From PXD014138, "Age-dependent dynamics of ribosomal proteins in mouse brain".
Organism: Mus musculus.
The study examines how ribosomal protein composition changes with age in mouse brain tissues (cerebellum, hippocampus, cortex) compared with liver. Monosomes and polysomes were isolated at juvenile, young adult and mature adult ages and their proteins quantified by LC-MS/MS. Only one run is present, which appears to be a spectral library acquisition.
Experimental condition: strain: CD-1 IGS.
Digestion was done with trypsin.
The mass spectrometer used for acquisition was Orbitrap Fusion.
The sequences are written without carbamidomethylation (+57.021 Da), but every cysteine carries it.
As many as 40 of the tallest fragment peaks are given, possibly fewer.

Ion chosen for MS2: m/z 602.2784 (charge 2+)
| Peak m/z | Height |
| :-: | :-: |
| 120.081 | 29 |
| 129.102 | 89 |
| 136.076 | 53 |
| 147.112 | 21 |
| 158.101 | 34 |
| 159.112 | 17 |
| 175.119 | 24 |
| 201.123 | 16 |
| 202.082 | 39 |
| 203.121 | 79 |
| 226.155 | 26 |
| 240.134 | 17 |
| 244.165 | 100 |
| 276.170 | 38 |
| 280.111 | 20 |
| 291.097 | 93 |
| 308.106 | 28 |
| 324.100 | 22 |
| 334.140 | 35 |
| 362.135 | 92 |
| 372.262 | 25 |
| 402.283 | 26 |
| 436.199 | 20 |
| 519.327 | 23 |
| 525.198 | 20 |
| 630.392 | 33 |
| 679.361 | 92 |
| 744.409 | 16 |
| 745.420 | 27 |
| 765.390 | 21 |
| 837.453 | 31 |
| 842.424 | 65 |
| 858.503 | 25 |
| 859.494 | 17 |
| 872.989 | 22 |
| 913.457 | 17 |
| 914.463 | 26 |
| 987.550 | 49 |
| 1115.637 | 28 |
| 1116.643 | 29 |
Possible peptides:
1. [Formyl]-FDAYCFKPK, probability 90%
Mods: formylation on the N-terminus; Share of listed intensity explained: 61%; Source protein: Versican core protein (Vcan, Q62059); Position in protein: 341-349; Protein's organism: Mus musculus; Neutral mass: 1202.542 Da
Explained peaks:
120.081,immonium F
129.102,y1-H2O+
136.076,immonium Y
147.112,y1+
226.155,y2-H2O+
244.165,y2+
276.170,int FK
280.111,int CF-CO
291.097,b2+
308.106,int CF
324.100,int YC
334.140,a3+
362.135,b3+
372.262,y3+
436.199,int CFK
519.327,y4+
525.198,b4+
679.361,y5+
842.424,y6+
913.457,y7+